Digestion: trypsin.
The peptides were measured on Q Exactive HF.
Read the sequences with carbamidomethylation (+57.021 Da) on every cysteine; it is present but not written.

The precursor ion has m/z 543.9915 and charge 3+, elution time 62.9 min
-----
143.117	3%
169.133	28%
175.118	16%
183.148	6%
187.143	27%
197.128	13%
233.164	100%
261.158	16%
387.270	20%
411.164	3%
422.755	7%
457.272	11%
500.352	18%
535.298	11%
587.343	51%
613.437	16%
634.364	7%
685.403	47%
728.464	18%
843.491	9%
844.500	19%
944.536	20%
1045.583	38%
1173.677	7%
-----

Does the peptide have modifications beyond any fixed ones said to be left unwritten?
None to report.

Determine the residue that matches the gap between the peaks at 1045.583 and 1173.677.
The spacing comes out at 128.094. That corresponds to lysine (K), residue mass 128.095.

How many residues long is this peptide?
Its length is 14 residues.

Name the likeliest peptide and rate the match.
FLPVKTTDDLLLVR, 99%

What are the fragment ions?
233.164 (a2), 587.343 (y10^2), 685.403 (y12^2), 1045.583 (y9), 169.133 (int. PV-CO), 944.536 (y8), 387.270 (y3), 500.352 (y4), 728.464 (y6), 261.158 (b2), 613.437 (y5), 175.118 (y1), 197.128 (int. PV), 457.272 (y12^3), 843.491 (y7), 1173.677 (y10)